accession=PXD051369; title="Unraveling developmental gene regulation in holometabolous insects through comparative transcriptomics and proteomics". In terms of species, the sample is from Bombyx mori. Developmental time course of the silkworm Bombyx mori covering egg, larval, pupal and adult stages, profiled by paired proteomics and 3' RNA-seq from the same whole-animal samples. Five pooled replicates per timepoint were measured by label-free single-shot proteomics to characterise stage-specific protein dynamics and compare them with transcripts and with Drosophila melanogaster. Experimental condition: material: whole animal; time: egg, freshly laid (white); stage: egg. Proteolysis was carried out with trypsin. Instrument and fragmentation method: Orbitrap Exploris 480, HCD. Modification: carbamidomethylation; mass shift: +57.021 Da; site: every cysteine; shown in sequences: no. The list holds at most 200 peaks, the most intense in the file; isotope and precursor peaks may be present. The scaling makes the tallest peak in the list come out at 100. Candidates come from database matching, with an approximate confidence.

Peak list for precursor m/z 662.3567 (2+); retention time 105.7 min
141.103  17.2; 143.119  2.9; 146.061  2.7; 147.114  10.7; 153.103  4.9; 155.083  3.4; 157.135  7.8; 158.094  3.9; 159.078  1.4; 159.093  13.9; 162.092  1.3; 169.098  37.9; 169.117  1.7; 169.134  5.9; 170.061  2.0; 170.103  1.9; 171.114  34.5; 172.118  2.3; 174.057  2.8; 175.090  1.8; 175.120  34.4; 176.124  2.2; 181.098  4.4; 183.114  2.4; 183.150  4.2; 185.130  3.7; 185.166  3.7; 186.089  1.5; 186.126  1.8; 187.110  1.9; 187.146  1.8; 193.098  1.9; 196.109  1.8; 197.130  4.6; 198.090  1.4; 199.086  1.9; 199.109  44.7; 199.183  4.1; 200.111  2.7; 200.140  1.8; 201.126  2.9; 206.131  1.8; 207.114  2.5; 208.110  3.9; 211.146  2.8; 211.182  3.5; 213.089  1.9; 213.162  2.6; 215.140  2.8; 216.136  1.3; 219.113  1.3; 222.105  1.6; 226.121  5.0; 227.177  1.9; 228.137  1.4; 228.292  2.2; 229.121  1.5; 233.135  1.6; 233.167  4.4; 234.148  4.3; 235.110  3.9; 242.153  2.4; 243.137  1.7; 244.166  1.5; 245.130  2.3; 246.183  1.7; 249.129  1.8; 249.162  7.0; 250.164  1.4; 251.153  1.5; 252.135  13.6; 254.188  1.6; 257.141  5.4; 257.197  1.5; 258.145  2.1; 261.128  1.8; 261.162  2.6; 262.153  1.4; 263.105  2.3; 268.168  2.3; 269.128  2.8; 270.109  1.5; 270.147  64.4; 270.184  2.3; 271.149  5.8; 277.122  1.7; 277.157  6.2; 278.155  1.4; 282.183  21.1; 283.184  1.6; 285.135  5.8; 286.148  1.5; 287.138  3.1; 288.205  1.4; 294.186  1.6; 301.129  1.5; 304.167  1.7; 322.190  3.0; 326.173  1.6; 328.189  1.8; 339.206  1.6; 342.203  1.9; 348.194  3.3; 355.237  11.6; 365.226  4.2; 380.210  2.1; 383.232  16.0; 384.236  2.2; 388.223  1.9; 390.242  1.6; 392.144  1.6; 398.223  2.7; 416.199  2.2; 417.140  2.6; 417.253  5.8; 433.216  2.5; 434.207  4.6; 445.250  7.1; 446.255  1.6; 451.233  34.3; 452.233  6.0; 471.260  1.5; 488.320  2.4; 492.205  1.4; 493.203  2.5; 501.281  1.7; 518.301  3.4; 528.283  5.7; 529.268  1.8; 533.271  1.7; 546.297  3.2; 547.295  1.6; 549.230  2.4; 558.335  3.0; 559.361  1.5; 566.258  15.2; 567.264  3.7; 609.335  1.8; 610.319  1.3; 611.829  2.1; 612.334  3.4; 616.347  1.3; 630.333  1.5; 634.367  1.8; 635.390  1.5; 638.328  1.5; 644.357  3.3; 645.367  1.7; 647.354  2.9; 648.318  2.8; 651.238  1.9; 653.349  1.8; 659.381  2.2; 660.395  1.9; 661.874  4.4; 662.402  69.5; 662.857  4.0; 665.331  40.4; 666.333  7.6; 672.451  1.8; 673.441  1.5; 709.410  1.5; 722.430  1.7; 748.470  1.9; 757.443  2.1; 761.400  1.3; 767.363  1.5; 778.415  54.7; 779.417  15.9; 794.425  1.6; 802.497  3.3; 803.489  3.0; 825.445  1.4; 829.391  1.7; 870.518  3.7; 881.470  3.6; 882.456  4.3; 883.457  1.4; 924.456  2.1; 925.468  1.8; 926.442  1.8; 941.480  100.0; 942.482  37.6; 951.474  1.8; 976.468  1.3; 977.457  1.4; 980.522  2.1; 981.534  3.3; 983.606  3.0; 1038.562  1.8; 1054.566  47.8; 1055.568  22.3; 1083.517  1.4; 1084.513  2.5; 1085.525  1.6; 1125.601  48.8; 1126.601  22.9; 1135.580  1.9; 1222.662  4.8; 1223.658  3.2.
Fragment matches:
175.120	y1 +R
304.167	y2 +E
451.233	y3 +F
566.258	y4 +D
665.331	y5 +V
778.415	y6 +L
941.480	y7 +Y
1054.566	y8 +L
1125.601	y9 +A
1222.662	y10 +P
611.829	y10^2+
199.109	b2 +TP
270.147	b3 +A
383.232	b4 +L
546.297	b5 +Y
659.381	b6 +L
158.094	y1-17
287.138	y2-17
434.207	y3-17
549.230	y4-17
924.456	y7-17
181.098	b2-18
252.135	b3-18
528.283	b5-18
171.114	a2
242.153	a3
355.237	a4
518.301	a5
653.349	p-18^2+
141.103	internal PA-28
157.135	internal AL-28
169.098	internal PA
185.130	internal AL
185.166	internal LV-28
213.162	internal LV
235.110	internal DF-28
249.162	internal LY-28
263.105	internal DF
277.122	internal FE
277.157	internal LY
282.183	internal PAL
328.189	internal LVD
348.194	internal ALY
390.242	internal LYL
445.250	internal PALY
558.335	internal PALYL
172.118	a2 isotope
176.124	y1 isotope
200.111	b2 isotope
250.164	internal LY-28 isotope
271.149	b3 isotope
283.184	internal PAL isotope
384.236	b4 isotope
446.255	internal PALY isotope
452.233	y3 isotope
547.295	b5 isotope
567.264	y4 isotope
666.333	y5 isotope
779.417	y6 isotope
942.482	y7 isotope
1055.568	y8 isotope
1126.601	y9 isotope
1223.658	y10 isotope
Top hit: TPALYLVDFER
Confidence: 99%
Alternative assignments: nothing close
Chemical formula: C62H94N14O18
Calculated monoisotopic mass: 1322.6871 Da
Matched intensity: 69%
Bonds covered: 10 of 10
Taxon: Bombyx mori
Probable second peptide in the scan: HFIMWNFISK, 2+, precursor 661.84. Ions: y1 147.114, y2 234.148, b2 285.135, b3 398.223, y6 794.425, b6 829.391, y7 925.468